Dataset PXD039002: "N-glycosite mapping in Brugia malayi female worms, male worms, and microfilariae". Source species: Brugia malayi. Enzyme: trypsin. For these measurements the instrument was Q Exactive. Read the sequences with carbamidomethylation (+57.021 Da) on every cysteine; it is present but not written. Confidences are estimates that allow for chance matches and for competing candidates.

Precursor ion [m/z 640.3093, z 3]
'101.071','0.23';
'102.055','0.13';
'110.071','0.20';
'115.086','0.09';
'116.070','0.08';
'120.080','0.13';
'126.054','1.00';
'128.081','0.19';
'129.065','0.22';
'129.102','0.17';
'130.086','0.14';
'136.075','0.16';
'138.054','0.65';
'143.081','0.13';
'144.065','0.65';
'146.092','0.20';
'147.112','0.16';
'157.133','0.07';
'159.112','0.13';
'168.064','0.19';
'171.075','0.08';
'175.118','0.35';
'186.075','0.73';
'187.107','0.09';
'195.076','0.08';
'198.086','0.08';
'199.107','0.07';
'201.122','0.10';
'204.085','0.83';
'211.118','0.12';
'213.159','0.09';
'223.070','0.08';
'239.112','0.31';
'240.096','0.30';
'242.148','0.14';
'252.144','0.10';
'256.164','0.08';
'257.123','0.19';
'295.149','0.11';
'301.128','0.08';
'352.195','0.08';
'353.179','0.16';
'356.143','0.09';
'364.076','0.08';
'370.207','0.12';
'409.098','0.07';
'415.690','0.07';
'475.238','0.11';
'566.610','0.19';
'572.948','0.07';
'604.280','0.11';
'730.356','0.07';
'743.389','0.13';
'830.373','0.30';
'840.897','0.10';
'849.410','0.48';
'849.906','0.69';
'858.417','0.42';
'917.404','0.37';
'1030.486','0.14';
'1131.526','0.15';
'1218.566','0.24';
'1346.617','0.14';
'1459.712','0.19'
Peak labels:
m/z 175.118: y1 +R
m/z 475.238: y3 +YH
m/z 604.280: y4 +E
m/z 830.373: y6 +PE
m/z 415.690: y6²⁺
m/z 917.404: y7 +S
m/z 1030.486: y8 +I
m/z 1131.526: y9 +T
m/z 1218.566: y10 +S
m/z 1346.617: y11 +Q
m/z 1459.712: y12 +L
m/z 730.356: y12²⁺
m/z 257.123: b2 +QQ
m/z 370.207: b3 +L
m/z 295.149: y2-NH3
m/z 239.112: b2-H2O
m/z 240.096: b2-NH3
m/z 352.195: b3-H2O
m/z 353.179: b3-NH3
m/z 101.071: a1
m/z 138.054: oxonium HexNAc fragment
m/z 144.065: oxonium HexNAc fragment
m/z 168.064: oxonium HexNAc-2H2O
m/z 186.075: oxonium HexNAc-H2O
m/z 204.085: oxonium HexNAc
m/z 858.417: Y0²⁺
m/z 201.122: internal IS
m/z 242.148: internal QL
m/z 301.128: internal YH
m/z 356.143: internal PEE
m/z 102.055: imm(E)
m/z 110.071: imm(H)
m/z 136.075: imm(Y)
Assignment: QQLQSTISPEEYHR and O-linked sugar of composition HexNAc1 (+203.079 Da), position not fixed by the fragments (highly likely, 90%)